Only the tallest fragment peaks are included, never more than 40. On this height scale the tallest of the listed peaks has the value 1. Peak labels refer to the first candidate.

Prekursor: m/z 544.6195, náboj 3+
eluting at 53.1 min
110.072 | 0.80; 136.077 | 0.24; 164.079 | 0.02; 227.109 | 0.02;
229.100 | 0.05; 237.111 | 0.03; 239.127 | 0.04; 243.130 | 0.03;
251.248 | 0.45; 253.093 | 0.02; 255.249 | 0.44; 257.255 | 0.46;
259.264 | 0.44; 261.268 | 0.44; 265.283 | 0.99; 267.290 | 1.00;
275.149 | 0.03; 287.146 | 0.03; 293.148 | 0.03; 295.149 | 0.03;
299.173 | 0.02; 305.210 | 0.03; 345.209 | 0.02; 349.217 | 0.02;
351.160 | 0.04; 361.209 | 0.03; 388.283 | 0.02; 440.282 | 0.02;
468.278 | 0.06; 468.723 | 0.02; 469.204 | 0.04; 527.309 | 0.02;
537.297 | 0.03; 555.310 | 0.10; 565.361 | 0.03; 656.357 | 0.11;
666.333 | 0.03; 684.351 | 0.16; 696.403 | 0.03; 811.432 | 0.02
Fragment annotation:
mz,ion
110.072,immonium H
136.077,immonium Y
684.351,b(3)
656.357,a(3)
555.310,b(2)
468.278,b(1)
565.361,y(2)
696.403,y(3)
537.297,b(2)-H2O
440.282,a(1)
811.432,y(4)
468.723,b(5)++
Putative peptide: [+304.2071]-YSEHDMNK[+304.2071]
Confidence: 99%
Calculated monoisotopic mass: 1630.8270 Da | Share of listed intensity explained: 25% | Bonds covered: 6 of 7 | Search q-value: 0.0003 | Residues the ladder does not order: N7-K8

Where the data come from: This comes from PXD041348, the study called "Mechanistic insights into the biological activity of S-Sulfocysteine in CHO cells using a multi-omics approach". The sample derives from Cricetulus griseus. The sample: run type: fraction series; strain: CHO-K1 GS; material: cells; extract: tryptic peptides, high pH reversed-phase fraction; fraction: fraction 2. The proteins had been digested by trypsin. Spectra from timsTOF Pro.